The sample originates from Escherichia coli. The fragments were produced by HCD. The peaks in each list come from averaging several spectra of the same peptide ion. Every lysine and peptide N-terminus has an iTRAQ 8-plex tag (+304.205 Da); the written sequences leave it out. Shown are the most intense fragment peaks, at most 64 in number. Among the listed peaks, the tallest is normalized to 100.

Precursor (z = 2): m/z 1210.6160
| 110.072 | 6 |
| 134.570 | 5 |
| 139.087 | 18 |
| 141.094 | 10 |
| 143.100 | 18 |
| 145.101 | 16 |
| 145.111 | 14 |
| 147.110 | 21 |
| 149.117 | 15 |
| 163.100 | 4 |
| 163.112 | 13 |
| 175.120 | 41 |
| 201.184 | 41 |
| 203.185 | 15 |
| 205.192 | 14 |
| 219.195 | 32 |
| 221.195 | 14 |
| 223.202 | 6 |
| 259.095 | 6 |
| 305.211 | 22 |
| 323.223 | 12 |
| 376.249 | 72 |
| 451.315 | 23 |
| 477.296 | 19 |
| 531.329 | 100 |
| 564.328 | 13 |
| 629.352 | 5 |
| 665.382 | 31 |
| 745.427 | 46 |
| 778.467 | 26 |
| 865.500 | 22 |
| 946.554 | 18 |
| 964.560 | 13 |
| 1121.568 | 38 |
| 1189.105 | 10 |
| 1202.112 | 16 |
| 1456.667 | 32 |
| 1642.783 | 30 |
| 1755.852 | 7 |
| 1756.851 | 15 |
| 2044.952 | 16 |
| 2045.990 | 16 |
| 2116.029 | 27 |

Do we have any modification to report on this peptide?
No, none to report.

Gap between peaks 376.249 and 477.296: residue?
The spacing of 101.047 matches threonine (T), whose residue mass is 101.048.

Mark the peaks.
- y1, 175.120
- intact tag, 305.211
- b1, 376.249
- b2, 477.296
- y5, 531.329
- b3, 564.328
- b4, 665.382
- y7, 745.427
- b5, 778.467
- b6, 865.500
- b7-18, 946.554
- b7, 964.560
- y10, 1121.568
- p-17^2, 1202.112
- y13, 1456.667
- y15, 1642.783
- y16, 1755.852
- b14-18, 1756.851

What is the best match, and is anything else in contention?
ATSTISVGYDNFDVDALTAR (confident)

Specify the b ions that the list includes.
b1, b2, b3, b4, b5, b6 and b7.

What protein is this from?
Glyoxylate/hydroxypyruvate reductase B (ghrB, P37666), residues 69 to 88.

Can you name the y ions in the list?
y1, y5, y7, y10, y13, y15 and y16.